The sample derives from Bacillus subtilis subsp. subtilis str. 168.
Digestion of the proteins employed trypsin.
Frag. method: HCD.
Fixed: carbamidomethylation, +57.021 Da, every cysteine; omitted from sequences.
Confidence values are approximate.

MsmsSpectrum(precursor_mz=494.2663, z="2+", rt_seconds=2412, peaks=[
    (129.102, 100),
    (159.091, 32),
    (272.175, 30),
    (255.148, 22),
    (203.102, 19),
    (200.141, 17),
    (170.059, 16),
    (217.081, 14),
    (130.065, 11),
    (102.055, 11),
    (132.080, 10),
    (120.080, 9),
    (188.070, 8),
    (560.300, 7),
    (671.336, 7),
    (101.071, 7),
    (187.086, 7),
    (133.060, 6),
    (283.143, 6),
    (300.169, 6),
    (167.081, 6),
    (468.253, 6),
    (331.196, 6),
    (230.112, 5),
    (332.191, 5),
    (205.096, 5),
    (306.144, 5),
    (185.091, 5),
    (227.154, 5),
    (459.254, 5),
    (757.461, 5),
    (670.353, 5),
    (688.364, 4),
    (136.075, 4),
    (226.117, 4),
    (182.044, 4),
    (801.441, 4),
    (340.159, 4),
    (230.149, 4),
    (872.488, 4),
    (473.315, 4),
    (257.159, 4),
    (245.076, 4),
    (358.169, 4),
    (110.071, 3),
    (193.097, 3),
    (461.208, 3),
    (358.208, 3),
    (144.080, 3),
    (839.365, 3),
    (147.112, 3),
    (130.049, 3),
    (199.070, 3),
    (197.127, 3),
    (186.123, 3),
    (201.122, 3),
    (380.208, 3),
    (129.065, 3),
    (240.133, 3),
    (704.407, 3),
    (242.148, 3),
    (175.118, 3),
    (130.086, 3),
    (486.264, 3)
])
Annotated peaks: 101.071 imm Q, 159.091 imm W, 185.091 y2-H2O, 203.102 y2, 230.112 internal TGA, 257.159 internal GAK, 272.175 a2, 300.169 b2, 331.196 y3, 358.169 internal QTGA, 358.208 internal TGAK, 459.254 y5, 560.300 y6, 670.353 y7-H2O, 671.336 y7-NH3, 688.364 y7, 801.441 y8
Proposed sequence: WLQTGAKPS (secure)
Mods: none | Formula: C45H70N12O13 | Precursor error: -0.5 ppm | Backbone bonds with an ion: 6 of 8 | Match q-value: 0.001 | Protein's organism: Bacillus subtilis